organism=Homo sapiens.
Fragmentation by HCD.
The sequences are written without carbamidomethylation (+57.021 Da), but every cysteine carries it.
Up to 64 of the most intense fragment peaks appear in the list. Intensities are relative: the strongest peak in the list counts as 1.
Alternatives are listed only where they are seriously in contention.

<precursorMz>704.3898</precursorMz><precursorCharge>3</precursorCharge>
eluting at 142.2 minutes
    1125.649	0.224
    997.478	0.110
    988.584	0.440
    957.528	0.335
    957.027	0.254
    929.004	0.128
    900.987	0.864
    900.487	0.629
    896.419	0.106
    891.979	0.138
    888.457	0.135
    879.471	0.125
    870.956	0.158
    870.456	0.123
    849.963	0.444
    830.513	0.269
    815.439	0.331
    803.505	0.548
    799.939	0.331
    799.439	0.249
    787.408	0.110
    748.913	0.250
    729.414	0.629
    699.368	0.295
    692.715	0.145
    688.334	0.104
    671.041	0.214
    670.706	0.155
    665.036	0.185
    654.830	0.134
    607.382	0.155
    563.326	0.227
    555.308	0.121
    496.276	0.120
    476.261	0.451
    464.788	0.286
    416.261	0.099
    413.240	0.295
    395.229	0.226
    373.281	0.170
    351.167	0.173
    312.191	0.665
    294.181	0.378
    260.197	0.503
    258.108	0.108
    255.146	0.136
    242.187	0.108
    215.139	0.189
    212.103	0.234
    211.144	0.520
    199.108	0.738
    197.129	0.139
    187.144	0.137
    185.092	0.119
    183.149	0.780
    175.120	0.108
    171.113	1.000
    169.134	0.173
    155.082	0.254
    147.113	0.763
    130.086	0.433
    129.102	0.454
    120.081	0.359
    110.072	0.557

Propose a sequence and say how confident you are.
  TPLTTTSGNLHGQPVSFLLK | 99%

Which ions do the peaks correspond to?
110.072 is immonium H, 120.081 is immonium F, 129.102 is y1-H2O, 130.086 is y1-NH3, 147.113 is y1, 169.134 is internal-PV-CO, 171.113 is a2, 183.149 is internal-PL-CO, 187.144 is y3++, 197.129 is internal-PV, 199.108 is b2, 211.144 is internal-PL, 215.139 is internal-LT, 242.187 is y2-H2O, 260.197 is y2, 294.181 is b3-H2O, 312.191 is b3, 373.281 is y3, 395.229 is b4-H2O, 413.240 is b4, 496.276 is b5-H2O, 563.326 is y10++, 607.382 is y5, 654.830 is b13++, 670.706 is y19+++, 671.041 is y19+++ isotope, 748.913 is y14++, 787.408 is b16-H2O++, 799.439 is y15++, 799.939 is y15++ isotope, 803.505 is y7, 849.963 is y16++, 891.979 is y17-NH3++, 900.487 is y17++, 900.987 is y17++ isotope, 957.027 is y18++, 957.528 is y18++ isotope, 988.584 is y9, 1125.649 is y10